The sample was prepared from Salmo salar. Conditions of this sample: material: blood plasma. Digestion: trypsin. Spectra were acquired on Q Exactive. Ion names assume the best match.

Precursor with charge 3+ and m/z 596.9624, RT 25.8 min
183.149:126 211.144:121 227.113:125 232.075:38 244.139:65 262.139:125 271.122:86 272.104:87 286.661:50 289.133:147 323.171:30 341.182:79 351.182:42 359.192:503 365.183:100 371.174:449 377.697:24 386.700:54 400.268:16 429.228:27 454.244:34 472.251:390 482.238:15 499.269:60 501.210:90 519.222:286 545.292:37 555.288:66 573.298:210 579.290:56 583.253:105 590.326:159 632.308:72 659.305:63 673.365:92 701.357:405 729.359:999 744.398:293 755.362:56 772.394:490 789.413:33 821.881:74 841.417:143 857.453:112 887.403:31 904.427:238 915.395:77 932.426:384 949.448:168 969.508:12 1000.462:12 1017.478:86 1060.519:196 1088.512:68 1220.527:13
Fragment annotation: 729.359 y6+; 359.192 y3+; 772.394 b7+; 371.174 internal PLC(cam); 701.357 b6+; 472.251 b4+; 932.426 b8+; 744.398 a7+; 519.222 y4+; 904.427 a8+; 573.298 b5+; 1060.519 b9+; 289.133 internal C(cam)K; 183.149 internal PL-CO; 262.139 y2+; 227.113 b2-NH3+; 211.144 internal PL; 857.453 y7+; 583.253 internal PLC(cam)PD; 365.183 y6++; 673.365 a6+; 501.210 y4-H2O+; 1017.478 y8+; 341.182 y3-H2O+; 915.395 b8-NH3+; 821.881 b14++; 632.308 y5+; 1088.512 y9+; 555.288 b5-H2O+; 244.139 b2+; 499.269 internal C(cam)KPL; 755.362 b7-NH3+; 579.290 b10++; 386.700 b7++; 351.182 b6++; 232.075 internal AC(cam); 454.244 b4-H2O+; 429.228 y7++; 377.697 b7-H2O++; 1000.462 y8-NH3+
Assignment: SRIDTQAC(cam)KPLC(cam)PDK (confident)
Chemical formula: C73H125N23O25S2
Theoretical neutral mass: 1787.8658 Da
Mass error: -0.3 ppm
Bond coverage: 12 of 14
Protein's organism: Salmo salar
Stretches of unproven order: S1-R2, I3-D4